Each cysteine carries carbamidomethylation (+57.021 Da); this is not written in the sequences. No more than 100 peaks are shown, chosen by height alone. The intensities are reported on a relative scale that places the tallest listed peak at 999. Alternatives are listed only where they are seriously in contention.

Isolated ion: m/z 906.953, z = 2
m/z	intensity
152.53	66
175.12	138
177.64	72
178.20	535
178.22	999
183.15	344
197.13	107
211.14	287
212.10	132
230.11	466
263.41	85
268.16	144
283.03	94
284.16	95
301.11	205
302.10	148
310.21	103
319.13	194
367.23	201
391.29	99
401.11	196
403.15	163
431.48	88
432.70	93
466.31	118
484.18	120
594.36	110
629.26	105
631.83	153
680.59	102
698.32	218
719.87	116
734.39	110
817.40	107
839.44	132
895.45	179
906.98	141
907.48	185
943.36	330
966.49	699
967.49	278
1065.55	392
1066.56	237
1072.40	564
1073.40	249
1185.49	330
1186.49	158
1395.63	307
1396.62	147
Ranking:
1) VPVAVQGEDAVQSLTQGD, fairly high
Mods: none | Intensity explained: 30% | Bond coverage: 8 of 17 | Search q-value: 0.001 | Cleavage: one end was not made by the enzyme
Peak annotations:
319.13  y3
197.13  b2
367.23  b4
466.31  b5
594.36  b6
895.45  b9
966.49  b10
1065.55  b11
301.11  y3-18
302.10  y3-17
403.15  y4-17
268.16  internal PVA
967.49  b10 13C
1066.56  b11 13C

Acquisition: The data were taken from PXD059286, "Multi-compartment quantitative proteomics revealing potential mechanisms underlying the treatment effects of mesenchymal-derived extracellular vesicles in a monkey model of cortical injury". Derived from Macaca mulatta. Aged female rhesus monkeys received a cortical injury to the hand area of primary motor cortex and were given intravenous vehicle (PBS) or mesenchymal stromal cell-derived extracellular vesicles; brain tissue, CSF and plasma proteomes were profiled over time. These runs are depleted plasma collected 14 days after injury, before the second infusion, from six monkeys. Sample details: material: depleted plasma; health: cortical injury of primary motor cortex; time: 14 days after injury (before second infusion). Enzyme: trypsin. Acquisition details: instrument Orbitrap Fusion Lumos, fragmentation HCD.